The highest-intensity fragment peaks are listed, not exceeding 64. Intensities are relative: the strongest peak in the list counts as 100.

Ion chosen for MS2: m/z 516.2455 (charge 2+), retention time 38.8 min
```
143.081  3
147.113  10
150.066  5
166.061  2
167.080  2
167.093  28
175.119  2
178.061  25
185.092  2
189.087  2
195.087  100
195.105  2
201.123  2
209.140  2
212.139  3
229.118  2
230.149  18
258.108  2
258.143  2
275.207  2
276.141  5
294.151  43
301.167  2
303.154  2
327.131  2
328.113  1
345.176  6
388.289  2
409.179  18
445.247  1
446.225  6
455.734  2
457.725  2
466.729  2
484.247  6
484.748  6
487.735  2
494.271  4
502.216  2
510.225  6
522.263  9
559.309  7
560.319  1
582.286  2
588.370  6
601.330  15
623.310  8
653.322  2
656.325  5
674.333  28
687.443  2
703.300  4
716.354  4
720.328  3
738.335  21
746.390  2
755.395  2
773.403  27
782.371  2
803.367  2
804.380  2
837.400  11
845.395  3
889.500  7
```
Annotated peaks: y1 = 147.11, y4 = 510.23, y7 = 837.40, y8(2+) = 487.74, b2 = 195.09, b3 = 294.15, b4 = 409.18, b5 = 522.26, b6 = 623.31, b7 = 738.34, y2-CH4SO = 230.15, y3-CH4SO = 345.18, y4-CH4SO = 446.23, y5-CH4SO = 559.31, y6-CH4SO = 674.33, y7-CH4SO = 773.40, y8-CH4SO(2+) = 455.73, b3-H2O = 276.14, b6-H2O(2+) = 303.15, b7-H2O = 720.33, a2 = 167.09, a5 = 494.27, p-CH4SO(2+) = 484.25, int DL-CO = 201.12, int DL = 229.12, p-CH4SO(2+) 13C = 484.75
Rank 1: GHVDLTDM(+15.99)K
Posterior probability: 0.99
Chemical formula: C42H70N12O16S; Precursor error: +1.1 ppm; Backbone bonds with an ion: 8 of 8; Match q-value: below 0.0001; Protein: Elongation factor G 2 (fusA2, Q6MP77); Residues whose order the peaks leave open: none

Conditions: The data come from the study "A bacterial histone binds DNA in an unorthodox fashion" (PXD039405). Digestion protease: trypsin. Fragmentation was done with HCD.